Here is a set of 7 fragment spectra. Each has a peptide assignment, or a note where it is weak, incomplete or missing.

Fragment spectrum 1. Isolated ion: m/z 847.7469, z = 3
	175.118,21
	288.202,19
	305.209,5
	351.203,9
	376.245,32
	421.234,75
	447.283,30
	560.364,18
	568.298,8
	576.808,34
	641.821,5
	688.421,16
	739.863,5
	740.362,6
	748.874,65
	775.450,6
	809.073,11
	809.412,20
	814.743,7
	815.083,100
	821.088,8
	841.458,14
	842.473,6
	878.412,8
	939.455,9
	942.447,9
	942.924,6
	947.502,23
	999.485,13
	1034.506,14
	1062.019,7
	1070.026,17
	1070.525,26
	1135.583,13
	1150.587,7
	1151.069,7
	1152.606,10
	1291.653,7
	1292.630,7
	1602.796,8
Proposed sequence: none found

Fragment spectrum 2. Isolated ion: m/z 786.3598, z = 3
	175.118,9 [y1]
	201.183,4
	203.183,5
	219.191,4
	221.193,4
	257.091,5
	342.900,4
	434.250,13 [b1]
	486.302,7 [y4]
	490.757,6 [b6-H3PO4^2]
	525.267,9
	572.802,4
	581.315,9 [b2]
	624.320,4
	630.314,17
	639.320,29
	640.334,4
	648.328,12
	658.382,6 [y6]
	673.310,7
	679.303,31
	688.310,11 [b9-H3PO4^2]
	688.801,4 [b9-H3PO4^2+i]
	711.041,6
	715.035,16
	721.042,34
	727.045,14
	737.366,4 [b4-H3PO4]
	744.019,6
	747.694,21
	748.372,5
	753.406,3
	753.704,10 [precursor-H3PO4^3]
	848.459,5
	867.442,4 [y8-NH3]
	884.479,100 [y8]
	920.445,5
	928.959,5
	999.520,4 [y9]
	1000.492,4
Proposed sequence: (+304.21)-EFS(+79.97)SSRS(+79.97)LDPEATPITR
Estimated confidence: 30%
Alternative assignments: (+304.21)-EFSS(+79.97)SRS(+79.97)LDPEATPITR, 30%; (+304.21)-EFSSS(+79.97)RS(+79.97)LDPEATPITR, 20%; (+304.21)-EFS(+79.97)SS(+79.97)RSLDPEATPITR, 5%

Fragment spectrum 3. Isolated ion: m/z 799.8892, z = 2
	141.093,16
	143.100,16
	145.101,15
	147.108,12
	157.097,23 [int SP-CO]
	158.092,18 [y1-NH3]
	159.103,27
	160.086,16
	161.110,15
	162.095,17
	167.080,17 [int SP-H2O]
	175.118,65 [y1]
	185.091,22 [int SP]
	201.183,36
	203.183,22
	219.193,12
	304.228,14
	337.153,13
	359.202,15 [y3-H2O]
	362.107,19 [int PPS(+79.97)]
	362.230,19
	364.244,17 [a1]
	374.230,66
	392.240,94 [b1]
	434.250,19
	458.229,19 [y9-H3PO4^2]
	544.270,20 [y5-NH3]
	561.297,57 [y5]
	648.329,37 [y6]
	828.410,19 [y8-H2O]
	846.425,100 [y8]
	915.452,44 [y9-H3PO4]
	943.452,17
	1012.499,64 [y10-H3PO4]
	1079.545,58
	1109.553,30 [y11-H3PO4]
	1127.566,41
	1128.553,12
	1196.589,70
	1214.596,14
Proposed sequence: (+304.21)-SPPS(+79.97)PTSPSTTR
Estimated confidence: 85%
Alternative assignments: (+304.21)-S(+79.97)PPSPTSPSTTR, 10%
Order not shown by the fragments: P2-S4, P5-T6, P8-T11

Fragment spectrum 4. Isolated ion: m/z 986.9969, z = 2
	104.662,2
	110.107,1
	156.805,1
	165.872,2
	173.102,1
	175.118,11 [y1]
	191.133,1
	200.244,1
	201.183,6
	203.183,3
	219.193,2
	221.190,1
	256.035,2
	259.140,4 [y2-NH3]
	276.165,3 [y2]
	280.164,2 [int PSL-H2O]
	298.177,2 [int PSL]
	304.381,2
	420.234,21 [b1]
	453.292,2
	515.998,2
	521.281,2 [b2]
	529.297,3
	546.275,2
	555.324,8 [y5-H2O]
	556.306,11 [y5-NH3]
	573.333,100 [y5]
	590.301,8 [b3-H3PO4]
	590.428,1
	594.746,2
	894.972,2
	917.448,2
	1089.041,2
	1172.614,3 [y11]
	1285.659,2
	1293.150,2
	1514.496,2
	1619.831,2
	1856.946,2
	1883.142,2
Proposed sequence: (+304.21)-DTS(+79.97)IGNSIIDPSLTR
Estimated confidence: 95%
Order not shown by the fragments: S3-I4, G5-D10, P11-L13

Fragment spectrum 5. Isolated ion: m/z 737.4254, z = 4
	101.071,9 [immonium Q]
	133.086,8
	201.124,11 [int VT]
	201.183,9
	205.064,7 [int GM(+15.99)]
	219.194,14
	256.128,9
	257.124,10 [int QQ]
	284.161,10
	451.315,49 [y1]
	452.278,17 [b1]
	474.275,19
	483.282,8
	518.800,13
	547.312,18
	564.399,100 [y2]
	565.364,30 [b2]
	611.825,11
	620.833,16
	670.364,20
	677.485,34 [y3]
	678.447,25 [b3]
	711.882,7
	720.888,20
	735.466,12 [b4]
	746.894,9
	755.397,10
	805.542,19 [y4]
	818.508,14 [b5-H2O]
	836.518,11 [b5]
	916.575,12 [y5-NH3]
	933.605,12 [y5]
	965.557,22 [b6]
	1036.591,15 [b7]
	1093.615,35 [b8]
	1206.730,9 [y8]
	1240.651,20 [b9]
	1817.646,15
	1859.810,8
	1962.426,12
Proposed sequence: (+304.21)-FILGTEAGM(+15.99)VTSIVSSVQQILK(+304.21) via the M+1 peak
Estimated confidence: 99%
Order not shown by the fragments: V10-V14, S15-V17

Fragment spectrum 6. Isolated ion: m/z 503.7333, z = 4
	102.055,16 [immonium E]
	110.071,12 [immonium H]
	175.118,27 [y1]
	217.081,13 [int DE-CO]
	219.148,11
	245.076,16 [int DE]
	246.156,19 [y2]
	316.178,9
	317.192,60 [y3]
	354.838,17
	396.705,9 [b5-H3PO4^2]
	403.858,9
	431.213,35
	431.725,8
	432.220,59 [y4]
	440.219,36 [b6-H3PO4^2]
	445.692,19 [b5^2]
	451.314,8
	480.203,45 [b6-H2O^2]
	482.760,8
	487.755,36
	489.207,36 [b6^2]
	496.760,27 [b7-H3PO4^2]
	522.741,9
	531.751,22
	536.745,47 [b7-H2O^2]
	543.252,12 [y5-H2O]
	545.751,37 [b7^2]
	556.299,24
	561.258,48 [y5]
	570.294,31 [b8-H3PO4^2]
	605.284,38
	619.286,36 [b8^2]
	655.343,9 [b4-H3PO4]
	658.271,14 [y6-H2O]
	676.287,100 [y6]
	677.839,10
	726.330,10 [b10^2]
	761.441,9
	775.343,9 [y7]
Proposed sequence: (+304.21)-GS(+79.97)SHHSLFVDEDAAR
Estimated confidence: 55%
Alternative assignments: (+304.21)-GSS(+79.97)HHSLFVDEDAAR, 40%

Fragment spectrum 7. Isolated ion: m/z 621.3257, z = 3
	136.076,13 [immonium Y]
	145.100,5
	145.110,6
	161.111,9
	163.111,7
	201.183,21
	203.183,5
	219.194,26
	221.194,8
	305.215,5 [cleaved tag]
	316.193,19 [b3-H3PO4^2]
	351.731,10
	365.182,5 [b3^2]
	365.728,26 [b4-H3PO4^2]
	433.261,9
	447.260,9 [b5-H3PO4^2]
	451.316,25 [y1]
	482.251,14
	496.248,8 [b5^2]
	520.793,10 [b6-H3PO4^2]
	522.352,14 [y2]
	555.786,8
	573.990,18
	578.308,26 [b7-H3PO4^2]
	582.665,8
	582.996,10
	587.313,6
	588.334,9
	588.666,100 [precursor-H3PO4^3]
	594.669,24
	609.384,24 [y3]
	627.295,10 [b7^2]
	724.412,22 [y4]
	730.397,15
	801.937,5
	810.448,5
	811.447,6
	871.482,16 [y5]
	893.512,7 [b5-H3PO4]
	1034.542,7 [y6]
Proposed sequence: (+304.21)-RTS(+79.97)VYFDSAK(+304.21)
Estimated confidence: 75%
Alternative assignments: (+304.21)-RT(+79.97)SVYFDSAK(+304.21), 25%

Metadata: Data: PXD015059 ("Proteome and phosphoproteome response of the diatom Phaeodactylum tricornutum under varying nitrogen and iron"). Organism: Phaeodactylum tricornutum. The instrument used was LTQ Orbitrap Velos.